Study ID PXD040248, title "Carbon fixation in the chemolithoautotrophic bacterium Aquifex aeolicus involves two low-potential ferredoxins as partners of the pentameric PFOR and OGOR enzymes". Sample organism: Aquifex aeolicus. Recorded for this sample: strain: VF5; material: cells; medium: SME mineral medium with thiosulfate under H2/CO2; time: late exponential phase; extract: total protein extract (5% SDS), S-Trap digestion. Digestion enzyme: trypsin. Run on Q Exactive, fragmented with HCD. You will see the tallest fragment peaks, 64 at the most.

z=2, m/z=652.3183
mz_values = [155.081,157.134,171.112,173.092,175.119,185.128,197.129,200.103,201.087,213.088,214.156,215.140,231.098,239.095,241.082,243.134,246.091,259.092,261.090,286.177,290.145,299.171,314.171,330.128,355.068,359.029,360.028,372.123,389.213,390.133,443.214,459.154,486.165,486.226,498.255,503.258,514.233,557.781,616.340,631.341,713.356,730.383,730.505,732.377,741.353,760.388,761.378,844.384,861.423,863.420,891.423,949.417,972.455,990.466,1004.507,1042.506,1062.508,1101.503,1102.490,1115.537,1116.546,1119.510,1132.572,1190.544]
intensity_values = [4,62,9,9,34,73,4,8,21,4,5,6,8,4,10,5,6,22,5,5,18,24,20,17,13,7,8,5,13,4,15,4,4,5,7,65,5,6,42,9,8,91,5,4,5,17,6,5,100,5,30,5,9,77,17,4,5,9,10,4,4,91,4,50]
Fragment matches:
y7 861.423
y6 730.383
y9 1119.510
y8 990.466
b2 185.128
y4 503.258
a2 157.134
y10 1190.544
y5 616.340
y1 175.119
int(EE) 259.092
int(AE) 201.087
b3 314.171
y2 290.145
int(AEE) 330.128
b4 443.214
y3 389.213
int(EE-H2O) 241.082
y9-NH3 1102.490
y9-H2O 1101.503
y8-H2O 972.455
int(AE-CO) 173.092
int(EE-CO) 231.098
y6-NH3 713.356
int(MN) 246.091
int(EEM-H2O) 372.123
y4-NH3 486.226
int(EM) 261.090
a3 286.177
int(EEM) 390.133
Best candidate: LAEEMNINVDR
Conf.: 99%
Other possibilities: none found
Mods: none
Elemental formula: C53H90N16O20S
Calculated mass: 1302.6238 Da
Explained intensity: 78%
Backbone bonds with an ion: 10 of 10
Source protein: DUF507 family protein (aq_1752, O67633)
Observed mass: 1302.622 Da
Order not shown by the fragments: none